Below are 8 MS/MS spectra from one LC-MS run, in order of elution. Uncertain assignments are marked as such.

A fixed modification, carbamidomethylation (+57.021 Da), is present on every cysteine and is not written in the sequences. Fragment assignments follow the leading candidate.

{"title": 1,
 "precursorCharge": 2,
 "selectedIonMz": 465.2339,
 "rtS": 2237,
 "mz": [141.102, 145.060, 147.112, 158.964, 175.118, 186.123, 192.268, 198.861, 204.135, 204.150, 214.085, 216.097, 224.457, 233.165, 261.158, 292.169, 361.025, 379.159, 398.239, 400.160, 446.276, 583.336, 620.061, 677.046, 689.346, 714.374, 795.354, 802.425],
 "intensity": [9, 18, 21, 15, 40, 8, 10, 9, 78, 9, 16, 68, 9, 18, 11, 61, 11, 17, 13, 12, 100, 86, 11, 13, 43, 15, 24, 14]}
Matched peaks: 175.118 (y1 +R), 446.276 (y4 +GLT), 583.336 (y5 +H), 292.169 (y5²⁺), 714.374 (y6 +M), 145.060 (b2 +SG), 216.097 (b3 +A)
Sequences that fit:
* SGAMHGLTR (99%)
Backbone bonds with an ion: 5 of 8 | Source protein: Threonine--tRNA ligase (thrS, Q6MML0) | Protein positions: 375-383

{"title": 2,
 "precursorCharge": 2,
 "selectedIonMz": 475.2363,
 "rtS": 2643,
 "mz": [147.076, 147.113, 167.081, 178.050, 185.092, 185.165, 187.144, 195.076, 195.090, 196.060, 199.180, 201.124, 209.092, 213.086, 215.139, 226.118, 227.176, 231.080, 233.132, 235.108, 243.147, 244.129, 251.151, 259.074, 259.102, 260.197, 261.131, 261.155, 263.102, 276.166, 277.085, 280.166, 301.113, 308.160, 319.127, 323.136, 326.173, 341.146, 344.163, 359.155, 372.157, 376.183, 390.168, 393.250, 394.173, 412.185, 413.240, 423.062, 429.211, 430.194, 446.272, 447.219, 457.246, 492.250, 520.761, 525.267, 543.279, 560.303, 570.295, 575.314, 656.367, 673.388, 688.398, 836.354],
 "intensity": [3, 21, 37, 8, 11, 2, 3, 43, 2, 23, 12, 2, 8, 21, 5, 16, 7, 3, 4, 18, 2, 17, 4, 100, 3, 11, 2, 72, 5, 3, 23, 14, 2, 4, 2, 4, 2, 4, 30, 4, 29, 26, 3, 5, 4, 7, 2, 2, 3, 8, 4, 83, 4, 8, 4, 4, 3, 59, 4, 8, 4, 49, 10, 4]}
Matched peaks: 147.113 (y1 +K), 261.155 (y2 +N), 376.183 (y3 +D), 447.219 (y4 +A), 560.303 (y5 +I), 673.388 (y6 +I), 277.085 (b2 +EM[Oxidation]), 390.168 (b3 +I), 243.147 (y2-H2O), 244.129 (y2-NH3), 359.155 (y3-NH3), 429.211 (y4-H2O), 430.194 (y4-NH3), 543.279 (y5-NH3), 656.367 (y6-NH3), 213.086 (b2-CH4SO), 259.074 (b2-H2O), 326.173 (b3-CH4SO), 372.157 (b3-H2O), 199.180 (internal II-CO), 227.176 (internal II), 301.113 (internal ADN), 413.240 (internal IIAD)
Sequences that fit:
* EM[Oxidation]IIADNK (99%)
Backbone bonds with an ion: 6 of 7

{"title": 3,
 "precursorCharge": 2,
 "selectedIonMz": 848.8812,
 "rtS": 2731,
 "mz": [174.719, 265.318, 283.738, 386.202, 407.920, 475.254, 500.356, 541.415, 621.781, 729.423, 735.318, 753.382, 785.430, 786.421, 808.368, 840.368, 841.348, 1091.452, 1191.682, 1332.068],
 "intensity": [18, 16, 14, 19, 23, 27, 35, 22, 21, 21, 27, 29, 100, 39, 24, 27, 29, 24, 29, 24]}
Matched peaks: 475.254 (y4), 808.368 (y7 +AMM), 1091.452 (b10), 386.202 (y3-H2O), 840.368 (p-NH3²⁺)
Sequences that fit:
* KSEAEESQAMMAEQK (60%)

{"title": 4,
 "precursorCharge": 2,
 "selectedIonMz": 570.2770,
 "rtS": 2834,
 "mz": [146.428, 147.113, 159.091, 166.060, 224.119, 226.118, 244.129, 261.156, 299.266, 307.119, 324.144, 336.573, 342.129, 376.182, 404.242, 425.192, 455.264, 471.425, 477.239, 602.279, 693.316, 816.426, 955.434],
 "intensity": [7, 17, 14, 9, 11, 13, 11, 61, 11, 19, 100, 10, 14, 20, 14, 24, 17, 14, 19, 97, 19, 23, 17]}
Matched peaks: 147.113 (y1 +K), 261.156 (y2 +N), 376.182 (y3 +D), 602.279 (y5 +PE), 477.239 (y8²⁺ +HTI), 324.144 (b2 +WH), 425.192 (b3 +T), 244.129 (y2-NH3), 342.129 (internal PED), 159.091 (imm. W)
Sequences that fit:
* WHTIPEDNK (99%)
Backbone bonds with an ion: 7 of 8 | Source protein: 2-succinyl-5-enolpyruvyl-6-hydroxy-3-cyclohexene-1-carboxylate synthase (menD, Q6MHQ6) | Protein positions: 486-494

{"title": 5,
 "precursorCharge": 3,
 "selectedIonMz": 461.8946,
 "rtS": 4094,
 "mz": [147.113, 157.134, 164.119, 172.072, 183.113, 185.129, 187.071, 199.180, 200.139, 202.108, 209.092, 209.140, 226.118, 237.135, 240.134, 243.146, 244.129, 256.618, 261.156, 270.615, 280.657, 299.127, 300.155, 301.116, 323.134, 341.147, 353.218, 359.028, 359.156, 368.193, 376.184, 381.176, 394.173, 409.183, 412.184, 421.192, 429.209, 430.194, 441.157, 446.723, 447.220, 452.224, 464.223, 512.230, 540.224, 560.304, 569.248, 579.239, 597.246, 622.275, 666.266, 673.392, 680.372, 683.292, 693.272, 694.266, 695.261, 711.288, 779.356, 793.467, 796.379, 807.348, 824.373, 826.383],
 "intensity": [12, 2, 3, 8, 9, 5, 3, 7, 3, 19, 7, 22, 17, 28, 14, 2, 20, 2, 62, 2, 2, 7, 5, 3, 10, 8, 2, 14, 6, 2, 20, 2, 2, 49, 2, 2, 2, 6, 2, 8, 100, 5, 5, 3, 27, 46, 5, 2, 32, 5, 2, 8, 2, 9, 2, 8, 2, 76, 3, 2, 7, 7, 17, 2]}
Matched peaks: 147.113 (y1 +K), 261.156 (y2 +N), 376.184 (y3 +D), 447.220 (y4 +A), 560.304 (y5 +I), 280.657 (y5²⁺), 673.392 (y6 +L), 237.135 (b2 +HV), 409.183 (b4 +GD), 540.224 (b5 +M), 270.615 (b5²⁺), 597.246 (b6 +G), 299.127 (b6²⁺), 711.288 (b7 +N), 824.373 (b8 +L), 243.146 (y2-H2O), 244.129 (y2-NH3), 359.156 (y3-NH3), 429.209 (y4-H2O), 430.194 (y4-NH3), 579.239 (b6-H2O), 693.272 (b7-H2O), 694.266 (b7-NH3), 807.348 (b8-NH3), 209.140 (a2), 512.230 (a5), 569.248 (a6), 683.292 (a7), 796.379 (a8), 157.134 (internal IA-CO), 172.072 (internal GN), 185.129 (internal IA), 187.071 (internal AD), 300.155 (internal IAD), 301.116 (internal ADN)
Sequences that fit:
* HVGDMGNLIADNK (99%)
Backbone bonds with an ion: 10 of 12 | Source protein: Superoxide dismutase [Cu-Zn] (B9G79_16845, A0A1Z3NCG7) | Protein positions: 122-134

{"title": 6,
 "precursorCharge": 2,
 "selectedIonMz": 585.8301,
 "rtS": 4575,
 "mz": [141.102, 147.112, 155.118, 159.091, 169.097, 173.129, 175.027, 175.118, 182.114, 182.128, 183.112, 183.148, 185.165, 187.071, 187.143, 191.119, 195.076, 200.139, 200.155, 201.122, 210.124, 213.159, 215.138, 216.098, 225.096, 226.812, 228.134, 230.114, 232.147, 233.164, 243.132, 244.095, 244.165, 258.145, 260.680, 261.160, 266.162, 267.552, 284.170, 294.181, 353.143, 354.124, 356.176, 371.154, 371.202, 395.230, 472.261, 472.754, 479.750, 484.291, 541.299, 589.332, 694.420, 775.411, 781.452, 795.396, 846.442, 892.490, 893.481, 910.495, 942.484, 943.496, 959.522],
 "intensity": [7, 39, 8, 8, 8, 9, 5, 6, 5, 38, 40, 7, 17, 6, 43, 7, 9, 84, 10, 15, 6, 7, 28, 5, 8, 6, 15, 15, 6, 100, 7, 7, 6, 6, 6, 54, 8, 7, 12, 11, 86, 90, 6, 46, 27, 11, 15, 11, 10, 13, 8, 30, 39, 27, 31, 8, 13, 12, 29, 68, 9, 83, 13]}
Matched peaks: 147.112 (y1 +K), 284.170 (y2 +H), 371.202 (y3 +S), 484.291 (y4 +L), 694.420 (y6 +PI), 781.452 (y7 +S), 910.495 (y8 +E), 261.160 (b2 +FL), 266.162 (y2-H2O), 892.490 (y8-H2O), 233.164 (a2)
Sequences that fit:
* FLESPILSHK (99%)
Backbone bonds with an ion: 7 of 9 | Source protein: Uncharacterized protein (Bd2680, Q6MJT8) | Protein positions: 753-762

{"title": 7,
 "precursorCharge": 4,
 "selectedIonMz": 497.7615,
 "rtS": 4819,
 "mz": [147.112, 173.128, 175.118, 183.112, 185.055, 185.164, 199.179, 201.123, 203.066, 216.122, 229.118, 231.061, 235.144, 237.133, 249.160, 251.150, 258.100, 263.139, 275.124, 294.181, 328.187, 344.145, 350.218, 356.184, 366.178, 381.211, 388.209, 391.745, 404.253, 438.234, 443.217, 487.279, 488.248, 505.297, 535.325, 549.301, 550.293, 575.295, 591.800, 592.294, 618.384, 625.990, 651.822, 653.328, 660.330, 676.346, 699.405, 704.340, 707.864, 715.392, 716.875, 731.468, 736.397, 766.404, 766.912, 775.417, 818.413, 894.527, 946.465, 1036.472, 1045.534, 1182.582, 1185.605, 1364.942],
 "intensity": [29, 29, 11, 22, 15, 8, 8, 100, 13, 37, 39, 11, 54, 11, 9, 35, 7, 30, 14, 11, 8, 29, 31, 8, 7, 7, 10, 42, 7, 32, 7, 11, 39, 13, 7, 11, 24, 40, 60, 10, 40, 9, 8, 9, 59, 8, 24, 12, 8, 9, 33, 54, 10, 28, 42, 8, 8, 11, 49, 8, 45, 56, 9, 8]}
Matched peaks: 147.112 (y1 +K), 294.181 (y2 +F), 381.211 (y3 +S), 438.234 (y4 +G), 575.295 (y5 +H), 704.340 (y6 +E), 946.465 (y8 +EI), 1045.534 (y9 +V), 1182.582 (y10 +H), 591.800 (y10²⁺), 660.330 (y11²⁺ +H), 716.875 (y12²⁺ +L), 766.404 (y13²⁺ +V), 229.118 (b2 +ID), 344.145 (b3 +D), 651.822 (y11-NH3²⁺), 707.864 (y12-H2O²⁺), 201.123 (a2), 203.066 (internal DD-CO), 231.061 (internal DD), 237.133 (internal HV), 251.150 (internal LH), 275.124 (internal HH), 328.187 (internal DIV), 350.218 (internal VLH), 366.178 (internal HVE), 388.209 (internal LHH), 443.217 (internal DDIV), 487.279 (internal VLHH), 766.912 (y13²⁺ M+1)
Sequences that fit:
* IDDIVLHHVEIEHGSFK (99%)
Backbone bonds with an ion: 14 of 16 | Source protein: Alanine--tRNA ligase (alaS, P61698) | Protein positions: 544-560

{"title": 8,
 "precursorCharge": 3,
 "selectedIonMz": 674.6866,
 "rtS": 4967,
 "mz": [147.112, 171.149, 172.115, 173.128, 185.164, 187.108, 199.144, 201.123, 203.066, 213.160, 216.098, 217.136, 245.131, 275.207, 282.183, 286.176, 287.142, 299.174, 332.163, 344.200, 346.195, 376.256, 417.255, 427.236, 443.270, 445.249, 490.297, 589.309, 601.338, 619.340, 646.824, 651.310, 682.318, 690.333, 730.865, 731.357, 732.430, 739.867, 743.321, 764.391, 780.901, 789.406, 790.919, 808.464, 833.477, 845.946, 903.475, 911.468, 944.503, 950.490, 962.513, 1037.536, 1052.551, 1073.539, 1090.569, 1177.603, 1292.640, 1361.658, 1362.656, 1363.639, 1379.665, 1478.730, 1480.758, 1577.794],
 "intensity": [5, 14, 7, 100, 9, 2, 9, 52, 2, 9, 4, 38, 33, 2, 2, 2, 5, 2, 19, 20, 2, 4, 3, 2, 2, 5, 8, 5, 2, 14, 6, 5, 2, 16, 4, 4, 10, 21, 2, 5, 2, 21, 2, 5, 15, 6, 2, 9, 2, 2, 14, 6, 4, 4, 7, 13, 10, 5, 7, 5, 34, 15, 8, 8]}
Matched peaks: 147.112 (y1 +K), 275.207 (y2 +K), 376.256 (y3 +T), 490.297 (y4 +N), 619.340 (y5 +E), 732.430 (y6 +I), 833.477 (y7 +T), 962.513 (y8 +E), 1090.569 (y9 +Q), 1177.603 (y10 +S), 589.309 (y10²⁺), 1292.640 (y11 +D), 646.824 (y11²⁺), 1379.665 (y12 +S), 690.333 (y12²⁺), 1478.730 (y13 +V), 739.867 (y13²⁺), 1577.794 (y14 +V), 789.406 (y14²⁺), 845.946 (y15²⁺ +I), 911.468 (y16²⁺ +M), 201.123 (b2 +TV), 332.163 (b3 +M), 445.249 (b4 +I), 601.338 (y5-H2O), 944.503 (y8-H2O), 1073.539 (y9-NH3), 1361.658 (y12-H2O), 1362.656 (y12-NH3), 730.865 (y13-H2O²⁺), 731.357 (y13-NH3²⁺), 780.901 (y14-NH3²⁺), 427.236 (b4-H2O), 173.128 (a2), 417.255 (a4), 171.149 (internal VV-CO), 185.164 (internal IV-CO), 187.108 (internal VS), 199.144 (internal VV), 203.066 (internal SD), 213.160 (internal IV), 216.098 (internal SQ), 217.136 (internal MI-CO), 245.131 (internal MI), 286.176 (internal VVS), 344.200 (internal VMI), 443.270 (internal VMIV)
Sequences that fit:
* TVMIVVSDSQETIENTKK (99%)
Backbone bonds with an ion: 16 of 17 | Source protein: DNA binding HTH domain-containing protein (B9G79_12555, A0A1Z3NA56) | Protein positions: 4-21

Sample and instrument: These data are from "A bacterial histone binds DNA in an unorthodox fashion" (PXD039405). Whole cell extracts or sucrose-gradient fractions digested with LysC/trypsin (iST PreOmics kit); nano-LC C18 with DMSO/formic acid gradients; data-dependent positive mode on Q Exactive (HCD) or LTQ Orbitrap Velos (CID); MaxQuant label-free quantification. Experimental condition: organism: Bdellovibrio bacteriovorus; material: cells; extract: whole cell extract; method: Q Exactive, HCD, 120 min gradient. The peptides come from proteins digested with trypsin. Spectra were acquired by HCD fragmentation.